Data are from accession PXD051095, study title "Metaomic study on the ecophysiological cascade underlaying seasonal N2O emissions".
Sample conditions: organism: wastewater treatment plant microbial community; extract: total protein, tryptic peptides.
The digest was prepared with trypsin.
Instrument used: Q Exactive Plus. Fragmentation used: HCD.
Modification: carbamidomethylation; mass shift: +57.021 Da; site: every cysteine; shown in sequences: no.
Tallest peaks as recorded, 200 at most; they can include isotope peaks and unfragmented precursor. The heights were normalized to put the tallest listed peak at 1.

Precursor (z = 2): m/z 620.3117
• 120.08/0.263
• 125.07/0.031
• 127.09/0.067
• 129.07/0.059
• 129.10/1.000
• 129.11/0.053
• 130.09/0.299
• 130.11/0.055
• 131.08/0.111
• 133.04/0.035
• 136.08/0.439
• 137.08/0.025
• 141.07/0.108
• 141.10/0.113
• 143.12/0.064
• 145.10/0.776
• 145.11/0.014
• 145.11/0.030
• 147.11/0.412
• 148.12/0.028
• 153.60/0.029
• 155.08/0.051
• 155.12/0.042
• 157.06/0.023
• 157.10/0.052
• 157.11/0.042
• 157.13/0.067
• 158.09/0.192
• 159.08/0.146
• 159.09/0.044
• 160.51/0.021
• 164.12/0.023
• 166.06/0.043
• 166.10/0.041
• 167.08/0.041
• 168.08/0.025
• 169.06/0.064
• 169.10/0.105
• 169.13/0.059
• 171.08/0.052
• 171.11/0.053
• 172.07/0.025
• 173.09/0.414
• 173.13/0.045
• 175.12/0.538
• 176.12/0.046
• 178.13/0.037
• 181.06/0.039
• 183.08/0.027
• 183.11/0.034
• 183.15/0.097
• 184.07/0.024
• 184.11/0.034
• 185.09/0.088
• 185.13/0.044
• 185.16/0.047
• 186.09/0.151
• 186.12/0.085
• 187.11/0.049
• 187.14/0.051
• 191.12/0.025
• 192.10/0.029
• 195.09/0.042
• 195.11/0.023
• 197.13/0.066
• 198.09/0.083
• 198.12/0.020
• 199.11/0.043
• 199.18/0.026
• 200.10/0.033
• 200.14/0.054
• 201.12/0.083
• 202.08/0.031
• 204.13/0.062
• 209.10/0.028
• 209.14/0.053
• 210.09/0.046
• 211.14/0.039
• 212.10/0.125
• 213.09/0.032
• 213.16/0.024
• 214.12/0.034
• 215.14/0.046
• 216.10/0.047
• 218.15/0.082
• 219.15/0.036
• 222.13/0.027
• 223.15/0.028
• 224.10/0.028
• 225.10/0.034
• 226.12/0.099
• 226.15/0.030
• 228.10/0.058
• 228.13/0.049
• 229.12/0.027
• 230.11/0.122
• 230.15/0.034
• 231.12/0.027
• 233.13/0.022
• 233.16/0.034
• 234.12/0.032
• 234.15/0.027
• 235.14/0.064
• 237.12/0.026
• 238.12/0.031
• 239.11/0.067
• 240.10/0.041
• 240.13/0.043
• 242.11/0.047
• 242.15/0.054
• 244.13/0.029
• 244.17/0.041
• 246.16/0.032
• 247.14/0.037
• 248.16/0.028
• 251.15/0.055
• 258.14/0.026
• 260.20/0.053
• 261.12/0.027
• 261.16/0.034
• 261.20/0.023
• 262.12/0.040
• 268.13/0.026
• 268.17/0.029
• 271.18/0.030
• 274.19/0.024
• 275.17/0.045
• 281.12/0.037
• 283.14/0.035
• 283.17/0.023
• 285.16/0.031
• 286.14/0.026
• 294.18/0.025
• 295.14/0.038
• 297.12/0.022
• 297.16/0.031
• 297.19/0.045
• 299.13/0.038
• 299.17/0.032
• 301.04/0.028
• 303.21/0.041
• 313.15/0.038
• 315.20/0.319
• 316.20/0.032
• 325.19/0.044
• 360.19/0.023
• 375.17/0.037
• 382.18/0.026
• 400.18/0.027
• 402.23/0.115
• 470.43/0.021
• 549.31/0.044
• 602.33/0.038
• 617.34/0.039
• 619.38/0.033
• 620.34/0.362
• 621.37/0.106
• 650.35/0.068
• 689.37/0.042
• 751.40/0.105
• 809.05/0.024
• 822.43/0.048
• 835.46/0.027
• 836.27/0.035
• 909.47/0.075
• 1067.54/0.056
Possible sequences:
- TAGTSATTFSPAK (0.99)
Modifications: none | Calculated monoisotopic mass: 1238.6143 Da | Share of listed intensity explained: 39% | Bonds covered: 11 of 12 | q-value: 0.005 | Observed mass: 1238.609 Da | Termini: one end was not made by the enzyme | Order not shown by the fragments: T1-A2
Identified fragments: [(129.10, "y1-H2O"), (145.10, "a2"), (173.09, "b2"), (147.11, "y1"), (315.20, "y3"), (130.09, "y1-NH3"), (120.08, "imm. F"), (212.10, "b3-H2O"), (230.11, "b3"), (402.23, "y4"), (751.40, "y7"), (201.12, "y2-NH3"), (218.15, "y2"), (909.47, "y9"), (650.35, "y6"), (1067.54, "y11"), (130.11, "y1-H2O isotope"), (200.14, "y2-H2O"), (155.08, "b2-H2O"), (822.43, "y8"), (297.19, "y3-H2O"), (549.31, "y5"), (313.15, "b4-H2O"), (316.20, "y3 isotope"), (148.12, "y1 isotope"), (400.18, "b5-H2O"), (231.12, "b3 isotope")]